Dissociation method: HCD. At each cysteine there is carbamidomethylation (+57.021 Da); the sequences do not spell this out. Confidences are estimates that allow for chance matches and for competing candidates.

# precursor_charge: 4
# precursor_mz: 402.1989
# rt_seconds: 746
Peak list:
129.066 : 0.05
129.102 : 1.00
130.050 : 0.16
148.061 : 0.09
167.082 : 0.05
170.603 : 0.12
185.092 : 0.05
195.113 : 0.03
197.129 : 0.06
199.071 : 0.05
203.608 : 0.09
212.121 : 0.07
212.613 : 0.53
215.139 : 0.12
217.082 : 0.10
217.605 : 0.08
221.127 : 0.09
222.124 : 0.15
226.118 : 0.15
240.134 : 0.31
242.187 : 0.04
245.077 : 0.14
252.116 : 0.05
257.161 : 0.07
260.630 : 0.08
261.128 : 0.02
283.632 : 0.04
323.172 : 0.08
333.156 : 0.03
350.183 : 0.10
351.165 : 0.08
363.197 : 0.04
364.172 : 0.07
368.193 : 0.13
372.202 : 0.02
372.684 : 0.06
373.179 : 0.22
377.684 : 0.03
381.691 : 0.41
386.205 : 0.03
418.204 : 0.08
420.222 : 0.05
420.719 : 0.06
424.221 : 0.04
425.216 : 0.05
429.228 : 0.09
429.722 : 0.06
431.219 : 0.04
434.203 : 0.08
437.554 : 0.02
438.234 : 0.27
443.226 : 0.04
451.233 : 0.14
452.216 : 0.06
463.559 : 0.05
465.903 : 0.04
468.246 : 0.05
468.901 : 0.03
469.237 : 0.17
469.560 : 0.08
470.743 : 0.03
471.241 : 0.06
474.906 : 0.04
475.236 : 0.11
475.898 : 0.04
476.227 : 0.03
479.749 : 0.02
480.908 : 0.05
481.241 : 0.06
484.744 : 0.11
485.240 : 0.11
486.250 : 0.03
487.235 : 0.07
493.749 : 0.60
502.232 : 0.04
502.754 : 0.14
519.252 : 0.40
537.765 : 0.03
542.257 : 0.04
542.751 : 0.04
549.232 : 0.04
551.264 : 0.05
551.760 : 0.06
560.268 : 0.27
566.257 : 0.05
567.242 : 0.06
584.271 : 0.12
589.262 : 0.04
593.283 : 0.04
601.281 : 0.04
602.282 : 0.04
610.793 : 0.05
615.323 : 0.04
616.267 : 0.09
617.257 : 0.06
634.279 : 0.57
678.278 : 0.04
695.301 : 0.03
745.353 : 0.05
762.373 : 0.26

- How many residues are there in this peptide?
  Residue count: 13.

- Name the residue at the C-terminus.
  Glutamate, symbol E.

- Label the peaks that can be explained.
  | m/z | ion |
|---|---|
| 148.06 | y1 |
| 418.20 | y3 |
| 519.25 | y4 |
| 634.28 | y5 |
| 762.37 | y6 |
| 381.69 | y6^2 |
| 438.23 | y7^2 |
| 502.75 | y8^2 |
| 560.27 | y9^2 |
| 610.79 | y10^2 |
| 386.21 | b3 |
| 602.28 | b5 |
| 130.05 | y1-18 |
| 245.08 | y2-17 |
| 616.27 | y5-18 |
| 617.26 | y5-17 |
| 745.35 | y6-17 |
| 372.68 | y6-18^2 |
| 373.18 | y6-17^2 |
| 429.23 | y7-18^2 |
| 429.72 | y7-17^2 |
| 493.75 | y8-18^2 |
| 551.26 | y9-18^2 |
| 551.76 | y9-17^2 |
| 240.13 | b2-18 |
| 368.19 | b3-18 |
| 185.09 | b3-17^2 |
| 469.24 | b4-18 |
| 584.27 | b5-18 |
| 199.07 | int(TD-18) |
| 217.08 | int(TD) |
| 242.19 | int(IK) |
| 257.16 | int(KQ) |
| 372.20 | int(TRN) |

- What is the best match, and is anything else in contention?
  - EKQTDEIKDTRNE (near certain)

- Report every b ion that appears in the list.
  b3 and b5.

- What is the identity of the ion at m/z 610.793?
  Peak at m/z 610.793, assigned y10^2: the last 10 residues (TDEIKDTRNE), charge 2+.

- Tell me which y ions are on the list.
  y1, y3, y4, y5, y6, y7, y8, y9 and y10.